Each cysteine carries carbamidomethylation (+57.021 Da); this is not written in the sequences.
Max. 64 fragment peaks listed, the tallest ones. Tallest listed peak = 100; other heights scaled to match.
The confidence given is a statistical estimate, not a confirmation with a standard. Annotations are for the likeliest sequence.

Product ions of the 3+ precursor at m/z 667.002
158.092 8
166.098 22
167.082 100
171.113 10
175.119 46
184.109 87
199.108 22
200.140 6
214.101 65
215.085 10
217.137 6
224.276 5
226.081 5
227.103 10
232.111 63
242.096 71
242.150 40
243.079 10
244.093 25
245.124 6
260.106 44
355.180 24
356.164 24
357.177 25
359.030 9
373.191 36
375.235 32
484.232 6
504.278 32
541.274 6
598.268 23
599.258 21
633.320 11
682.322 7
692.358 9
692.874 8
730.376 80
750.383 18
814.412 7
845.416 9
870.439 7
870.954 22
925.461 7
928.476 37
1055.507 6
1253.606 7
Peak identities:
| m/z | ion |
|---|---|
| 175.119 | y1 +R |
| 375.235 | y3 +LS |
| 504.278 | y4 +E |
| 633.320 | y5 +E |
| 730.376 | y6 +P |
| 928.476 | y8 +PT |
| 692.358 | y12^2 |
| 870.439 | y15^2 +LQD |
| 260.106 | b2 +QM |
| 373.191 | b3 +L |
| 158.092 | y1-NH3 |
| 245.124 | y2-NH3 |
| 357.177 | y6-NH3^2 |
| 1253.606 | y11-NH3 |
| 242.096 | b2-H2O |
| 243.079 | b2-NH3 |
| 355.180 | b3-H2O |
| 356.164 | b3-NH3 |
| 598.268 | b5-H2O |
| 925.461 | b8-NH3 |
| 232.111 | a2 |
| 171.113 | int(LG) |
| 199.108 | int(PT) |
| 227.103 | int(EP) |
| 242.150 | int(LQ) |
| 244.093 | int(QD) |
Likeliest peptide: QMLQDLGREPTPEELSR
ID confidence: 99%
Mods: none
Chemical formula: C83H139N25O30S
Share of listed intensity explained: 62%
Bonds covered: 9 of 16
Measured neutral mass: 1997.984 Da
Order not shown by the fragments: Q1-M2, Q4-D5, L6-E9, P10-T11, L15-S16

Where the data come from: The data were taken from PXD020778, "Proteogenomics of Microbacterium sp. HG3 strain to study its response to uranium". The sample comes from Microbacterium sp. Recorded for this sample: strain: HG3. Proteins were digested with trypsin. Source instrument: Q Exactive HF.